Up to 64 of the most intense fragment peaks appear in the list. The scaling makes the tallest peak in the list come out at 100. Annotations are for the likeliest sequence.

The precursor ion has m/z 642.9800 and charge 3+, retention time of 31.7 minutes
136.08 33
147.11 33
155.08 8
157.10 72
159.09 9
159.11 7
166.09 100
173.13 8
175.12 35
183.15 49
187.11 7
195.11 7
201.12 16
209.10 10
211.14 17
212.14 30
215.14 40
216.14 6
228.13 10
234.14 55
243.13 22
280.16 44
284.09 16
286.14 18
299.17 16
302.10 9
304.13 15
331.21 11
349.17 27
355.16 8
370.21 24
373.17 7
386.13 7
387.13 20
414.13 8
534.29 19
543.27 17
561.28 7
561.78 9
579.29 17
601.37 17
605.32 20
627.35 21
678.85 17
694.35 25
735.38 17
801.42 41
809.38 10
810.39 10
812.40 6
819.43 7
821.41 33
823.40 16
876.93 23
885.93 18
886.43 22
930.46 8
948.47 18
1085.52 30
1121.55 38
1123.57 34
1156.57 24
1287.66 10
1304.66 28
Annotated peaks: 147.11 (y1); 234.14 (y2); 349.17 (y3); 534.29 (y5); 605.32 (y6); 819.43 (y8); 948.47 (y9); 1085.52 (y10); 543.27 (y10(2+)); 1156.57 (y11); 678.85 (y13(2+)); 735.38 (y14(2+)); 821.41 (y16(2+)); 885.93 (y17(2+)); 157.10 (b1); 286.14 (b2); 216.14 (y2-18); 166.09 (y3-18(2+)); 801.42 (y8-18); 812.40 (y16-18(2+)); 876.93 (y17-18(2+)); 173.13 (int. LS-28); 201.12 (int. LS); 209.10 (int. AH); 228.13 (int. VAG); 284.09 (int. EGD-18); 302.10 (int. EGD); 373.17 (int. GDLS); 886.43 (y17(2+) isotope)
Shortlist:
1. (+43.01)-LEGDLSLAHEDVAGKDSK (confidence 0.90)
PTMs: carbamylation on the N-terminus; Formula: C80H131N23O32; Calculated mass: 1925.9330 Da; Share of listed intensity explained: 51%; Bonds covered: 13 of 17; Protein match: Protein AHNAK2 (AHNAK2, Q8IVF2); Position in protein: 4610-4627; Organism: Homo sapiens; Observed mass: 1925.918 Da; Residues the ladder does not order: G3-D4, S6-L7, D11-V12, G14-K15

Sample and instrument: In terms of species, the sample is from Homo sapiens. The sample: material: lung tissue; clinical group: lung squamous cell carcinoma tumor; method: label-free LC-MS/MS, Q Exactive, basic reversed-phase fractionation; fraction: bRPLC fraction 03. The proteins were cleaved with trypsin. Fragmented by HCD.